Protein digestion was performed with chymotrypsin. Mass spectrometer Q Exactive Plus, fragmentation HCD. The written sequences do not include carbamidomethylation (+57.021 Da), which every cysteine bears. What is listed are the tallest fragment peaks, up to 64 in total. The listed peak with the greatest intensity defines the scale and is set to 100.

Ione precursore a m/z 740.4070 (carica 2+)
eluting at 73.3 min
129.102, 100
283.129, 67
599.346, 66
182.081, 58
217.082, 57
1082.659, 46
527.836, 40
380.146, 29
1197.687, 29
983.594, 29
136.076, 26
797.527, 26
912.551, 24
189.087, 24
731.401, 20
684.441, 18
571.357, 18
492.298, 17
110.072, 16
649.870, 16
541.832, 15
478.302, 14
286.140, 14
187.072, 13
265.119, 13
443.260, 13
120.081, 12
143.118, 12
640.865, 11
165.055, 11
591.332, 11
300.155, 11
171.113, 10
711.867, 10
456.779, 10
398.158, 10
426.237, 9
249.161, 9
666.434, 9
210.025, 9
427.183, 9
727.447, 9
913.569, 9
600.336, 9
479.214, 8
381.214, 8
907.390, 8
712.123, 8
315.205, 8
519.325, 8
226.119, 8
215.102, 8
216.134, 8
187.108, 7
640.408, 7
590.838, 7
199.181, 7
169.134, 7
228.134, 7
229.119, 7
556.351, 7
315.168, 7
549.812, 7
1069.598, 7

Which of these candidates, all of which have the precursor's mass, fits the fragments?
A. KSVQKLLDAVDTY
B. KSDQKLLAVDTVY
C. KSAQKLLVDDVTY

Best fit: A

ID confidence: 99%
Marked peaks: 136.076 imm. Y | 143.118 internal AV-CO | 171.113 internal AV | 182.081 y_1 | 187.072 internal DA | 187.108 internal SV | 189.087 internal DT-CO | 215.102 internal VD | 216.134 b_2 | 217.082 internal DT | 228.134 internal VQ | 229.119 internal LD | 265.119 y_2-H2O | 283.129 y_2 | 286.140 internal DAV | 300.155 internal LDA | 315.168 internal SVQ | 315.205 b_3 | 380.146 y_3-H2O | 398.158 y_3 | 426.237 b_4-NH3 | 443.260 b_4 | 456.779 b_8++ | 479.214 y_4-H2O | 492.298 b_9++ | 541.832 b_10++ | 571.357 b_5 | 590.838 b_11-NH3++ | 599.346 b_11++ | 640.865 b_12-H2O++ | 649.870 b_12++ | 666.434 b_6-H2O | 684.441 b_6 | 731.401 precursor-H2O++ | 797.527 b_7 | 912.551 b_8 | 983.594 b_9 | 1082.659 b_10 | 1197.687 b_11